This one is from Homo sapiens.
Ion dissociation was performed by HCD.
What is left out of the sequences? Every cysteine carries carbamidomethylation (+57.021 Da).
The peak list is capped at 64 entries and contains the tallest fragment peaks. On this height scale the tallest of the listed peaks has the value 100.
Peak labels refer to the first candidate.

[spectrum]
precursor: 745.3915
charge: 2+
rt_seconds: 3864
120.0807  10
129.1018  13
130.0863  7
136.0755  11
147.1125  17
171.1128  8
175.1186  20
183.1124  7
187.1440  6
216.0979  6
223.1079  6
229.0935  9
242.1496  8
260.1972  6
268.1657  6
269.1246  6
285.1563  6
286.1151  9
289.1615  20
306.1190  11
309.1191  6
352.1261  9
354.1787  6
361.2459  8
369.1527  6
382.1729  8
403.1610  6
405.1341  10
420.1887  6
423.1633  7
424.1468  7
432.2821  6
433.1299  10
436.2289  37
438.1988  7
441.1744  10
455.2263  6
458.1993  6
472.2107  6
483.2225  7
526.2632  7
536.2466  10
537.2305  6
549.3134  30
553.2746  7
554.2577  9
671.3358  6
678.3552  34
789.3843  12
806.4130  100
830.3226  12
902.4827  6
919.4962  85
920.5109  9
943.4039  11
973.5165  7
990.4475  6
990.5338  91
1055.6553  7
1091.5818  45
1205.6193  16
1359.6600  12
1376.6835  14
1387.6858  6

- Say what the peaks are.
  - 120.0807: imm(F)
- 171.1128: b2
- 175.1186: y1
- 216.0979: internal NT
- 229.0935: internal NN
- 242.1496: internal IQ
- 285.1563: b3
- 286.1151: internal GNN
- 289.1615: y2
- 382.1729: b4-NH3
- 436.2289: y3
- 483.2225: b5-NH3
- 549.3134: y4
- 553.2746: b6-H2O
- 554.2577: b6-NH3
- 678.3552: y5
- 789.3843: y6-NH3
- 806.4130: y6
- 919.4962: y7
- 973.5165: y8-NH3
- 990.5338: y8
- 1091.5818: y9
- 1205.6193: y10
- 1359.6600: y12-NH3
- 1376.6835: y12

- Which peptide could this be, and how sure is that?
  IGNNTAIQEIFNR [high]

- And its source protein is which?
  Tubulin beta-1 chain (TUBB1, Q9H4B7), residues 368 to 380.